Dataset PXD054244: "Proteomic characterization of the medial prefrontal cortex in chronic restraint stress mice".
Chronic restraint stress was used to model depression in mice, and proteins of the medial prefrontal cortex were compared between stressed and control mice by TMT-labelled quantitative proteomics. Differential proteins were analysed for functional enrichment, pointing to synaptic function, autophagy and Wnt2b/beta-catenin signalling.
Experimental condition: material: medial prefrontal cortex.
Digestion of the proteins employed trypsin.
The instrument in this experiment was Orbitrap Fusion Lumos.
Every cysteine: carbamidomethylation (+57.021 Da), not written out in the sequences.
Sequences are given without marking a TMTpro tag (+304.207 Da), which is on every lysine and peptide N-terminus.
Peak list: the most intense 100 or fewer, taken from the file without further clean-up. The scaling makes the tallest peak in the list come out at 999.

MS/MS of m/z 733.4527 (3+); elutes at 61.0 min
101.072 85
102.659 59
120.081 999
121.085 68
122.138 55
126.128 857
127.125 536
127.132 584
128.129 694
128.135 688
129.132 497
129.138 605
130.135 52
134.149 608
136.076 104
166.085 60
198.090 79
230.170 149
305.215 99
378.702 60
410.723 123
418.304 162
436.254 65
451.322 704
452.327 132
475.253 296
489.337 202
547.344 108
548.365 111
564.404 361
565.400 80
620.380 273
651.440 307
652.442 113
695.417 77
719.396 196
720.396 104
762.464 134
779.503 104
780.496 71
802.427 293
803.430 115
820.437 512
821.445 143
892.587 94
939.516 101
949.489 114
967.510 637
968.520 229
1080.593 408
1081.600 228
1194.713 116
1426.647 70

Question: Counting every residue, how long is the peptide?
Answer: Number of residues: 14.

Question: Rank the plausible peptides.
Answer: {"LEGDTFLLLIQSLK": "99%"}

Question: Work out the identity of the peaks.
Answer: 101.072 = imm. Q; 120.081 = imm. F; 121.085 = imm. F iso1; 126.128 = reporter; 127.125 = reporter; 127.132 = reporter; 128.129 = reporter; 128.135 = reporter; 129.132 = reporter; 129.138 = reporter; 130.135 = reporter; 134.149 = reporter; 305.215 = intact tag; 418.304 = b1; 451.322 = y1; 452.327 = y1 iso1; 547.344 = b2; 564.404 = y2; 651.440 = y3; 652.442 = y3 iso1; 719.396 = b4; 720.396 = b4 iso1; 762.464 = y4-NH3; 779.503 = y4; 802.427 = b5-H2O; 803.430 = b5-H2O iso1; 820.437 = b5; 821.445 = b5 iso1; 892.587 = y5; 939.516 = a6; 949.489 = b6-H2O; 967.510 = b6; 968.520 = b6 iso1; 1080.593 = b7; 1081.600 = b7 iso1

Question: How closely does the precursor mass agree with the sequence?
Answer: That is an error of +6.5 ppm, since the calculated m/z is 733.4479.